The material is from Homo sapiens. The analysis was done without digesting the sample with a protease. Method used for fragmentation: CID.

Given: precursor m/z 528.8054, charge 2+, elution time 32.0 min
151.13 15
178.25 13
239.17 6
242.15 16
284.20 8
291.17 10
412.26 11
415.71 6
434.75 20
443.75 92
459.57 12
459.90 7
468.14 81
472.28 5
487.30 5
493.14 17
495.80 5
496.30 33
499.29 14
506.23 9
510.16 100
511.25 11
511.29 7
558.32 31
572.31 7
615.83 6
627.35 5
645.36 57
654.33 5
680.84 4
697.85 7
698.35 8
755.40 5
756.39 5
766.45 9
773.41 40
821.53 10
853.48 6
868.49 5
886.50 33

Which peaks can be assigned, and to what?
291.17	y3+
558.32	y6+
645.36	y7+
773.41	y8+
886.50	y9+
443.75	y9++
284.20	b3+
412.26	b4+
499.29	b5+
766.45	b8+
853.48	b9+
627.35	y7-H2O+
755.40	y8-H2O+
756.39	y8-NH3+
868.49	y9-H2O+
434.75	y9-H2O++
242.15	internal LQ

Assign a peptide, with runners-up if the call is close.
AVLQSPGLSGK (firm, 99%)

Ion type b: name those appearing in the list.
b3, b4, b5, b8 and b9.

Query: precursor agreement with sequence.
By calculation the m/z is 528.8060, which means an error of -1.2 ppm.

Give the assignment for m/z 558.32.
That's y6+ at m/z 558.32, in other words the last 6 residues (PGLSGK), charge 1+.